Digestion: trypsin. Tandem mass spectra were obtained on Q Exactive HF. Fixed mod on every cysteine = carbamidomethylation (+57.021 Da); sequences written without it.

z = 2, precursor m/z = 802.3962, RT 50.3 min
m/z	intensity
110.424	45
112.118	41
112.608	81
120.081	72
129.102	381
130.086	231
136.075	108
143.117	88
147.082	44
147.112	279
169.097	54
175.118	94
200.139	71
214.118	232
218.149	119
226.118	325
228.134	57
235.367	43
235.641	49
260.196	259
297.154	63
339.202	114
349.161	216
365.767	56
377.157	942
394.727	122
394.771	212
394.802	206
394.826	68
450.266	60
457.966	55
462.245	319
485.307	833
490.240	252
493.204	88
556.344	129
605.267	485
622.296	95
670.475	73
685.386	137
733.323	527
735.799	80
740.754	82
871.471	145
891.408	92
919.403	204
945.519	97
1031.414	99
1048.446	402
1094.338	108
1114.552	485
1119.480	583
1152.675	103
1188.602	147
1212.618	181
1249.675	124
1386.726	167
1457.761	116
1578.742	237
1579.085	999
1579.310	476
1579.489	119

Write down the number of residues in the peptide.
Residues: 13.

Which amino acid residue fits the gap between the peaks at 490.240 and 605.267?
Here the gap is 115.027, a match for aspartate (D) with its residue mass of 115.027.

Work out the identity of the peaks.
147.11: y1 +K
260.20: y2 +I
485.31: y4 +PQ
556.34: y5 +A
685.39: y6 +E
871.47: y7 +W
1114.55: y9 +DQ
377.16: b3 +[Gln->pyro-Glu]-QQH
490.24: b4 +I
605.27: b5 +D
733.32: b6 +Q
919.40: b7 +W
1048.45: b8 +E
1119.48: b9 +A
129.10: y1-H2O
130.09: y1-NH3
1031.41: b8-NH3
349.16: a3
462.25: a4
891.41: a7
169.10: AP internal
226.12: PQ internal
297.15: APQ internal
339.20: PQI internal

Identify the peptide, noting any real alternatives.
#1 [Gln->pyro-Glu]-QQHIDQWEAPQIK [secure, 99%]

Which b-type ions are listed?
b3, b4, b5, b6, b7, b8 and b9.

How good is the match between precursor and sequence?
With a calculated m/z of 802.3968, the error comes to -0.8 ppm.

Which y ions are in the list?
y1, y2, y4, y5, y6, y7 and y9.